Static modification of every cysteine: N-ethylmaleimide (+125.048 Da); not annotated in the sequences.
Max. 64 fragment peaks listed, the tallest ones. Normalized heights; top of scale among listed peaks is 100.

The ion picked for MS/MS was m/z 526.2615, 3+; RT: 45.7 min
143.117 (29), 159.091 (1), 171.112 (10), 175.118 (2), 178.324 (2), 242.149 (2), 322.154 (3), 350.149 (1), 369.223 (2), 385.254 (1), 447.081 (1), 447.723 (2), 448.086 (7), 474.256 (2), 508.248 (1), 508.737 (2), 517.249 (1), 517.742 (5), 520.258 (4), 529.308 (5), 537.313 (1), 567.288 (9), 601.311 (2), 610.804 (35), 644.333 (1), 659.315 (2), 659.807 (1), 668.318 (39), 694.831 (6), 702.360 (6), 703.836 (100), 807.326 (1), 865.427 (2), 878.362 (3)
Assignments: y1 +R at 175.118; y3 +PL at 385.254; y5 +GS at 529.308; y6 +D at 644.333; y8++ +RF at 474.256; y10++ +GE at 567.288; y11++ +S at 610.804; y12++ +D at 668.318; y13++ +A at 703.836; b2 +GL at 171.112; b3 +A at 242.149; y12-H2O++ at 659.315; y12-NH3++ at 659.807; y13-H2O++ at 694.831; a2 at 143.117; precursor-H2O+++ at 520.258
Best match: GLADSGERFDGSPLR - 99%
Error: -0.9 ppm
Bonds covered: 9 of 14

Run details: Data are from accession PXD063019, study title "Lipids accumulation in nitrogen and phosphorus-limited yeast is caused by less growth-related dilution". The study covers Yarrowia lipolytica and Rhodotorula toruloides. Experimental condition: strain: IFO0880; material: cells; method: label-free data-dependent acquisition, Orbitrap Fusion Lumos. Digest: trypsin. Fragmentation technique: HCD.